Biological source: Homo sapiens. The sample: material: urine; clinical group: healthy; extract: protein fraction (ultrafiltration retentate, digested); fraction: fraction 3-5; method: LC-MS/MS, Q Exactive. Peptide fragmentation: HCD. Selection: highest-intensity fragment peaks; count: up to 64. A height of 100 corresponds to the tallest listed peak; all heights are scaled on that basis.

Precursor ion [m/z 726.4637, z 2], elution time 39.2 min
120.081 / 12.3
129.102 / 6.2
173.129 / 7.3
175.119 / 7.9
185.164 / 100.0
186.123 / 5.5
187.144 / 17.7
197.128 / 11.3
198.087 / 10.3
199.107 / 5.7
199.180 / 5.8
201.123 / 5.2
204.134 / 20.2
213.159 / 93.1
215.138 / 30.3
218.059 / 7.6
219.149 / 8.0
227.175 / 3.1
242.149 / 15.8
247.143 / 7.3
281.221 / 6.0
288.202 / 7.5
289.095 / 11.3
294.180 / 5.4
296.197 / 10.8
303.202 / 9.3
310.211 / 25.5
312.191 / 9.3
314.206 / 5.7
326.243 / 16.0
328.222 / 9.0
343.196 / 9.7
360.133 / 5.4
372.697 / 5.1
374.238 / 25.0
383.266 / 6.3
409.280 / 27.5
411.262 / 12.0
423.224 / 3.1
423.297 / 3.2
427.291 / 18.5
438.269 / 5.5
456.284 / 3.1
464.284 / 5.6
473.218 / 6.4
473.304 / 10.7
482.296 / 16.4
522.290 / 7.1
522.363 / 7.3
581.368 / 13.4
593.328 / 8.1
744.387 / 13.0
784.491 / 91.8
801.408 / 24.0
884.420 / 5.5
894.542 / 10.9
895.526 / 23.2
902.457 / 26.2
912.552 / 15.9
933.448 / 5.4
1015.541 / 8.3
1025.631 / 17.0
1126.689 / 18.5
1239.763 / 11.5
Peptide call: VILTLQPTLVAVGK (prob. 99%)
Mods: none
Mass error: +0.4 ppm
Intensity explained: 77%
Cleavages seen: 9 of 13
Protein match: Intercellular adhesion molecule 2 (ICAM2, P13598)
Protein's organism: Homo sapiens
Marked peaks:
m/z 185.164: a2
m/z 213.159: b2
m/z 784.491: y8
m/z 215.138: int LT
m/z 409.280: b4-H2O
m/z 310.211: int ILT-H2O
m/z 374.238: y4
m/z 895.526: y9-NH3
m/z 204.134: y2
m/z 427.291: b4
m/z 1126.689: y11
m/z 187.144: int LT-CO
m/z 1025.631: y10
m/z 482.296: int PTLVA
m/z 326.243: b3
m/z 912.552: y9
m/z 242.149: int LQ
m/z 581.368: int PTLVAV
m/z 411.262: int PTLV
m/z 1239.763: y12
m/z 197.128: int LT-H2O
m/z 894.542: y9-H2O
m/z 296.197: int TLV-H2O
m/z 473.304: y5
m/z 343.196: int TLQ
m/z 312.191: int PTL
m/z 303.202: y3
m/z 328.222: int ILT
m/z 522.363: b5-H2O
m/z 383.266: int LVAV
m/z 129.102: y1-H2O
m/z 199.180: int IL-CO
m/z 314.206: int TLV
m/z 199.107: int PT
m/z 186.123: y2-H2O
m/z 294.180: int PTL-H2O
m/z 227.175: int IL
m/z 456.284: y5-NH3
Likely also present: GC[Carbamidomethyl]AAILDTGTSLITGPTEEIR, 3+, precursor 725.70. Ions: y1 175.119, b2 218.059, y2 288.202, b3 289.095, b4 360.133, b5 473.218, y6 744.387, y7 801.408, y8 902.457, y9 1015.541